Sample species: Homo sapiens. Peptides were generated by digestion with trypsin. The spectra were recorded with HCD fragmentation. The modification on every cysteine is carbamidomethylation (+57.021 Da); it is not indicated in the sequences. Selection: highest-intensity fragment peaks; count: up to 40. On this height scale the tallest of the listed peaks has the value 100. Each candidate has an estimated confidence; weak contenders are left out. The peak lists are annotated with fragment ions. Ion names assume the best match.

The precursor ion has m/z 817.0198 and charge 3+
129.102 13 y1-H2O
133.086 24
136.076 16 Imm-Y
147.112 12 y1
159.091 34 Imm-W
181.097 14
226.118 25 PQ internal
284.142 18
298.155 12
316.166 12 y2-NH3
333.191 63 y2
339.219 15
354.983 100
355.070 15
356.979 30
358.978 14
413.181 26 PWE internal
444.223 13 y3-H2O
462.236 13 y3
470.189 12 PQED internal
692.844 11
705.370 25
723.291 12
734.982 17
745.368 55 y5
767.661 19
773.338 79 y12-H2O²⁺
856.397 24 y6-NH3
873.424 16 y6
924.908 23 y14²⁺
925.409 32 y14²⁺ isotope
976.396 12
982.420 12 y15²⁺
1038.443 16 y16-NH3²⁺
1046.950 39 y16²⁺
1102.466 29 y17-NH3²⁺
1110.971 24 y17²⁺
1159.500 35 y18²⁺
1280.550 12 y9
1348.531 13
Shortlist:
1. MPQEDERPADEYDQPWEWK (99%)
Modified residues: none
Elemental formula: C108H149N27O37S
Precursor error: +1.9 ppm
Backbone bonds with an ion: 11 of 18
Source protein: SH2 domain-containing adapter protein D (SHD, Q96IW2)
Taxon: Homo sapiens